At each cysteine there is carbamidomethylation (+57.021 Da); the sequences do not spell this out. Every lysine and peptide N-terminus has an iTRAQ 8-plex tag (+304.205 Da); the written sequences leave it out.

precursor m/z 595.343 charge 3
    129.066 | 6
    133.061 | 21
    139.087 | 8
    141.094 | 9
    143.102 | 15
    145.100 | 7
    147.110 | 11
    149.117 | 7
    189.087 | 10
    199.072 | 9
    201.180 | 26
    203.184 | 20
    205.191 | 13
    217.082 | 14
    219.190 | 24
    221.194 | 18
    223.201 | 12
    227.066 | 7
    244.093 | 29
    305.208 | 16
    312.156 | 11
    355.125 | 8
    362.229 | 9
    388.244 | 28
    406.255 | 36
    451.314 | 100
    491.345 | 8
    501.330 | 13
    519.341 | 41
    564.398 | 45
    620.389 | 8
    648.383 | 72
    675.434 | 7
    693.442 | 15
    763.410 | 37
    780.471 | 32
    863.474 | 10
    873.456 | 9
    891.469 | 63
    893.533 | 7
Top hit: TLEDQLSELK [confident, 99%]
Elemental formula: C64[13C]14H134N18[15N]2O26
Theoretical neutral mass: 1783.0189 Da
Matched intensity: 68%
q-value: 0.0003
Order not fixed by the main ion series: none
Peaks accounted for:
int(SE-CO): 189.087
int(SE-H2O): 199.072
int(SE): 217.082
int(DQ): 244.093
tag ion: 305.208
b1: 406.255
y1: 451.314
a2: 491.345
b2-H2O: 501.330
b2: 519.341
y2: 564.398
a3: 620.389
b3: 648.383
y3-H2O: 675.434
y3: 693.442
b4: 763.410
y4: 780.471
a5: 863.474
b5-H2O: 873.456
b5: 891.469

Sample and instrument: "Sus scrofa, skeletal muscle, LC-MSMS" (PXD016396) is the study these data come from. The sample was taken from Sus scrofa domesticus. Muscle lysed in SDS/urea buffer with PMSF, reduced with TCEP, alkylated with iodoacetamide, trypsin digested, iTRAQ 8-plex labelled, pooled and fractionated; nano-LC-MS/MS on an Orbitrap instrument. Experimental condition: run type: fraction series; strain: Duroc x Landrace x Large White crossbred; material: longissimus dorsi skeletal muscle; multiplexed diets: control (1.31% lysine), lysine deficiency (0.83% lysine), lysine rescue, pooled reference; fraction: 8. The protease here was trypsin. Instrument = Orbitrap Fusion; fragmentation = HCD.